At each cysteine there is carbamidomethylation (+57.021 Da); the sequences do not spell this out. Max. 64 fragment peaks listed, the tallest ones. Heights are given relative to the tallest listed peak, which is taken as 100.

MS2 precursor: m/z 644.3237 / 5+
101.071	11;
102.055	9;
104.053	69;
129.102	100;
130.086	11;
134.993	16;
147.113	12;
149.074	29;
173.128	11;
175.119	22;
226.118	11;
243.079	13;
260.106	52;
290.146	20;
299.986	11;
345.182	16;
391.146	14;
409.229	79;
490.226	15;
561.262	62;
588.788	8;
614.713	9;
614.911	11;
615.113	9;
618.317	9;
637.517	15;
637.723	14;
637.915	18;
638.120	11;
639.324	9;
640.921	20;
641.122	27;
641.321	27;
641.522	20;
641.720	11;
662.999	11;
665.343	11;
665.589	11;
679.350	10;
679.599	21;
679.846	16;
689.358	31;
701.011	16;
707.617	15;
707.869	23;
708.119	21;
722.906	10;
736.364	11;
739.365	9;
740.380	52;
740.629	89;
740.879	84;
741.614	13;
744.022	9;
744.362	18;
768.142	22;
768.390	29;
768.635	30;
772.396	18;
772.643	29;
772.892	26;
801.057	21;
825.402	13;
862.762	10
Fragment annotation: y(1) +R (175.119) | y(2) +D (290.146) | y(4) +AE (490.226) | y(5) +A (561.262) | y(6) +K (689.358) | y(6)^2 (345.182) | y(7)^2 +K (409.229) | y(17)^3 (639.324) | y(18)^3 +A (662.999) | y(19)^3 +N (701.011) | y(20)^3 +E (744.022) | y(23)^3 +LDK (862.762) | b(2) +MQ (260.106) | b(3) +M (391.146) | b(21)^3 (801.057) | b(2)-NH3 (243.079) | precursor-NH3^5 (640.921) | immonium Q (101.071) | immonium E (102.055) | immonium M (104.053) | precursor-NH3^5 M+1 (641.122) | precursor-NH3^5 M+2 (641.321) | precursor-NH3^5 M+3 (641.522) | y(20)^3 M+1 (744.362)
Rank 1: MQMLKLDKENALDRAEQAEADKKAAEDR - 90%
Molecular formula: C132H225N41O48S2
Theoretical neutral mass: 3216.5867 Da
From protein: Tropomyosin alpha-1 chain (TPM1, P09493)
Species: Homo sapiens
Precursor neutral mass: 3216.582 Da

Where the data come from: This one is from Homo sapiens. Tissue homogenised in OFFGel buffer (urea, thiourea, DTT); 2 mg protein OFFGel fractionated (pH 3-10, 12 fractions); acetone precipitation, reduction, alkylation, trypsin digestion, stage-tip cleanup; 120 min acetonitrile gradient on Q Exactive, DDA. Conditions of this sample: run type: fraction series; material: ureter tissue; clinical group: healthy; extract: whole tissue protein extract, OFFGel isoelectric focusing prefractionation, tryptic digest; method: Q Exactive, 120 min reversed-phase gradient, DDA; fraction: OFFGel fraction 2. Cleavage enzyme: trypsin. The fragments were produced by HCD.